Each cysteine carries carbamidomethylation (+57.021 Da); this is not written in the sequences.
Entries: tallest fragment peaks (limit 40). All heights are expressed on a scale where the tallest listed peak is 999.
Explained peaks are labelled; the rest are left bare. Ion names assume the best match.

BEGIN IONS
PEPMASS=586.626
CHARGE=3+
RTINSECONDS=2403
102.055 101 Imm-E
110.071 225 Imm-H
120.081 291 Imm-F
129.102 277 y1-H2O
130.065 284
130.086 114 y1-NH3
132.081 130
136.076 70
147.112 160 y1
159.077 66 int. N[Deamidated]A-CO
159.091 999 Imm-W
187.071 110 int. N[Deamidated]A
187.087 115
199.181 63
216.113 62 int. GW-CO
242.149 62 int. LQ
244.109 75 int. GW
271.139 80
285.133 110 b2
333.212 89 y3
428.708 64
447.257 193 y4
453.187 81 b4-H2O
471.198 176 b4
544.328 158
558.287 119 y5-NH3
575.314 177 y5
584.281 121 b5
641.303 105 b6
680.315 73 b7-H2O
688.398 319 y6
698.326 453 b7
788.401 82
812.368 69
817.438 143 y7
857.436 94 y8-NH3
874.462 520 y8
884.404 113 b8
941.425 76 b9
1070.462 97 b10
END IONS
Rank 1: HFN[Deamidated]ALGGWGELQNSVK (prob. 99%)
PTMs: deamidation on N3 | Calculated mass: 1756.8533 Da | Matched intensity: 83% | Species: Homo sapiens | Measured neutral mass: 1756.856 Da | Residues whose order the peaks leave open: H1-F2, N3-A4, S14-V15

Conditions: Taxon: Homo sapiens. Recorded for this sample: material: macrophage secretome; strain: primary macrophages; method: LC-MS/MS, Q Exactive. The protease used was trypsin. Which fragmentation method? HCD.